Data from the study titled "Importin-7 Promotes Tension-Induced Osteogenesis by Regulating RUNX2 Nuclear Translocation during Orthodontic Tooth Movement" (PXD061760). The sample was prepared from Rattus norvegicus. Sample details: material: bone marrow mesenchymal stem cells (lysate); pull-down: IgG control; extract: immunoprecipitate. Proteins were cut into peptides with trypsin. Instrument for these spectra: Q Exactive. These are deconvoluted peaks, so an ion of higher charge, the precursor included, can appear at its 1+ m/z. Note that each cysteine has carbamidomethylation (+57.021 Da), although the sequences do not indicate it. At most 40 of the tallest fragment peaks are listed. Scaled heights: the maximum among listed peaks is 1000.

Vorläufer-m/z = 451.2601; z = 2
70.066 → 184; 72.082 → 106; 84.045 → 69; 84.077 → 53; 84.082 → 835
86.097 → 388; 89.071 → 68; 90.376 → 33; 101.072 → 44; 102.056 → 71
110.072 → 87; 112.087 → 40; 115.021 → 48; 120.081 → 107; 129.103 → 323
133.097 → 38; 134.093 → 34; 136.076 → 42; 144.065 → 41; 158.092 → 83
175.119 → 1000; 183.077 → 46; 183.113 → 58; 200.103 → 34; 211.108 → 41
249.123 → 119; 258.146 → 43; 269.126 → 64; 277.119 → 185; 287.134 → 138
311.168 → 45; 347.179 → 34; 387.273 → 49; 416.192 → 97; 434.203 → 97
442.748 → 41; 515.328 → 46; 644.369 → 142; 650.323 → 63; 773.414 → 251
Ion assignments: 175.119 -> y1 +R, 387.273 -> y3 +VL, 515.328 -> y4 +Q, 644.369 -> y5 +E, 773.414 -> y6 +E, 258.146 -> b2 +KE, 158.092 -> y1-NH3, 249.123 -> b4-H2O^2+, 442.748 -> precursor-NH3^2+, 72.082 -> V immonium, 84.045 -> E-H2O immonium, 84.082 -> K-NH3 immonium, 86.097 -> L/I immonium, 101.072 -> Q immonium, 102.056 -> E immonium, 112.087 -> R-NH3 immonium
Best match: KEEQVLR
Probability: 0.99
Alternatives: -
Modified residues: none
Theoretical neutral mass: 900.5029 Da
Matched intensity: 63%
Backbone bonds with an ion: 5 of 6
Protein match: Unconventional myosin-Va (Myo5a, Q9QYF3)